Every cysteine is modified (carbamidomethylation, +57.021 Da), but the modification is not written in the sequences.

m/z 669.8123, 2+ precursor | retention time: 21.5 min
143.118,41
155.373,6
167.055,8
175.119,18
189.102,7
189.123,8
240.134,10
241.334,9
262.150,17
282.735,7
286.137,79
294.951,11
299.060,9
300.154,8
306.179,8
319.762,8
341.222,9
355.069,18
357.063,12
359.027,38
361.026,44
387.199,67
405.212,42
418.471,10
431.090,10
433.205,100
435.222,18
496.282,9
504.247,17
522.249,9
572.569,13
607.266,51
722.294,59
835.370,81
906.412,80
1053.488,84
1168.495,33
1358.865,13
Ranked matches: {"[+42.0106]-KDFALDSEESR": "firm"}
Elemental formula: C56H87N15O23
Monoisotopic mass: 1337.6099 Da
Precursor mass error: +0.1 ppm
Share of listed intensity explained: 66%
Cleavages seen: 8 of 10
Fragment ions: 143.118 a1, 175.119 y1, 262.150 y2, 286.137 b2, 300.154 ALD internal, 405.212 a3, 433.205 b3, 504.247 b4, 607.266 y5, 722.294 y6, 835.370 y7, 906.412 y8, 1053.488 y9, 1168.495 y10

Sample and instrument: Sample origin: Homo sapiens. Sample conditions: run type: fraction series; strain: Jurkat; material: cell lysate; extract: ubiquitinated peptides (COFRADIC enrichment); method: Q Exactive. Protease for the digest: trypsin. The peptide ions were fragmented by HCD.